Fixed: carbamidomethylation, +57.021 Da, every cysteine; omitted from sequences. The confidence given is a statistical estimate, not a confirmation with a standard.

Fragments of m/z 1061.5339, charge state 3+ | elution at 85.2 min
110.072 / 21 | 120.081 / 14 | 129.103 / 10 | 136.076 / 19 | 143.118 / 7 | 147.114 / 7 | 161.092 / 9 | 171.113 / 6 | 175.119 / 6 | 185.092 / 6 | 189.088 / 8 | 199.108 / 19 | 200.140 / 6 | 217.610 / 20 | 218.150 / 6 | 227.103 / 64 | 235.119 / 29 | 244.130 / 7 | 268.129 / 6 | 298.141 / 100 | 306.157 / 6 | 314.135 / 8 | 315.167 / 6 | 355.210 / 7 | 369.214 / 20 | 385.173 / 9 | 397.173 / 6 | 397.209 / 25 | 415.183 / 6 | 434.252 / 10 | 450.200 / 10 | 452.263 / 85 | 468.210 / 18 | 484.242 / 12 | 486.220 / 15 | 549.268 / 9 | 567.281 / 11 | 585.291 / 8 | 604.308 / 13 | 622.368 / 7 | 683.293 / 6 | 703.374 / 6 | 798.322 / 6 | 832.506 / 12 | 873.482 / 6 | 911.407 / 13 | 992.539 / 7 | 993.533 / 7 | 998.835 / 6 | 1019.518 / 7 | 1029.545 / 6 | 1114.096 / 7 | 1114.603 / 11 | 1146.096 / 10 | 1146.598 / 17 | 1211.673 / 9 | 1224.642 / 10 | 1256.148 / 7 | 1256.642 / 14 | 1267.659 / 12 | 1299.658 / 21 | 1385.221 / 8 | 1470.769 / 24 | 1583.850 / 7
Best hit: TSPEAVSGYSFAM(+15.99)AALLGGVHQCPLGIPHAK
ID confidence: confident, 99%
Modified residues: oxidation on M13
Molecular formula: C141H220N38O42S2
Monoisotopic mass: 3181.5689 Da
Precursor error: +3.5 ppm
Share of listed intensity explained: 68%
Bond coverage: 16 of 30
Taxon: Homo sapiens
Precursor neutral mass: 3181.580 Da
Order not shown by the fragments: T1-S2, P3-E4, G8-Y9, S10-A12, M13-L16, G18-Q22, P24-L25, G26-I27
Peak annotations:
  110.072 imm H
  120.081 imm F
  129.103 y1-18
  136.076 imm Y
  147.114 y1
  161.092 a2
  189.088 b2
  200.140 y2-18
  218.150 y2
  244.130 internal VSG
  268.129 b3-18
  298.141 internal PEA
  306.157 internal PHA
  314.135 internal SPE
  315.167 internal AVSG
  355.210 y3
  385.173 internal SPEA
  397.173 b4-18
  397.209 internal PEAV
  415.183 b4
  434.252 y4-18
  452.263 y4
  468.210 b5-18
  484.242 internal PEAVS
  486.220 b5
  567.281 b6-18
  585.291 b6
  622.368 y6
  832.506 y8
  992.539 y9
  993.533 y19^2
  998.835 y29^3
  1114.096 y22-64^2
  1114.603 y22-64^2 isotope
  1146.096 y22^2
  1146.598 y22^2 isotope
  1256.148 y24^2
  1256.642 y24^2 isotope
  1267.659 y25-64^2
  1299.658 y25^2
  1470.769 y14
  1583.850 y15

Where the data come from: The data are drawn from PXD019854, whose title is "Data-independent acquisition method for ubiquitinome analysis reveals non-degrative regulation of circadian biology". The sample derives from Homo sapiens. Sample conditions: strain: U2OS; material: cells; treatment: MG132 (proteasome inhibitor); dose: 10 µM; time: 4 h; medium: DMEM with 10% fetal bovine serum; extract: diGly (K-ε-GG) antibody enrichment; fraction: pool P2. enzyme=trypsin. MS/MS on Q Exactive, fragmentation by HCD.